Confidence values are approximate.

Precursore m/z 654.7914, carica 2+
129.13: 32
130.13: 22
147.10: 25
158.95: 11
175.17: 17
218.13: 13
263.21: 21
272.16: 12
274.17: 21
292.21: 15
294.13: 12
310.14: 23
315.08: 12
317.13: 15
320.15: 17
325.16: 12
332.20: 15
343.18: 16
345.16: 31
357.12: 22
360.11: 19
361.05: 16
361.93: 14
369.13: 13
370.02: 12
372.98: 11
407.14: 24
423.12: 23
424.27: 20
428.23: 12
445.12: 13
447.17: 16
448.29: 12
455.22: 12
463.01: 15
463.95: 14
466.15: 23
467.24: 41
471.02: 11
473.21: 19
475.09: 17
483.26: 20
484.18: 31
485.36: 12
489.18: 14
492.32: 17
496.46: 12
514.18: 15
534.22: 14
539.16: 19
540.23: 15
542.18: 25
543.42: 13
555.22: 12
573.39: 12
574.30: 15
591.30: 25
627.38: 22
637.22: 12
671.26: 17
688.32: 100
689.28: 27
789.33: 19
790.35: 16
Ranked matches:
  SGM(ox)DLTPGSDNAK | almost certain
Elemental formula: C51H85N15O23S
Error: +1.5 ppm
Intensity explained: 33%
Bond coverage: 10 of 12
Source protein: Astrotactin-1 (Astn1, Q61137)
Protein's organism: Mus musculus
Measured neutral mass: 1307.568 Da
Stretches of unproven order: S1-M3
Assigned peaks: 147.10: y1 +K; 218.13: y2 +A; 332.20: y3 +N; 447.17: y4 +D; 534.22: y5 +S; 591.30: y6 +G; 688.32: y7 +P; 345.16: y7++; 789.33: y8 +T; 292.21: b3 +SGM(ox); 407.14: b4 +D; 129.13: y1-H2O; 671.26: y7-NH3; 274.17: b3-H2O; 689.28: y7 13C

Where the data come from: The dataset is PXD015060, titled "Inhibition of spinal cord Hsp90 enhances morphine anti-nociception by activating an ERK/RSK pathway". The sample was taken from Mus musculus. Recorded for this sample: material: spinal cord lysate; extract: SDS-PAGE gel slice, in-gel trypsin digest. MS used: Orbitrap Fusion Lumos. Low-resolution MS/MS; allow 0.5 m/z on fragment masses.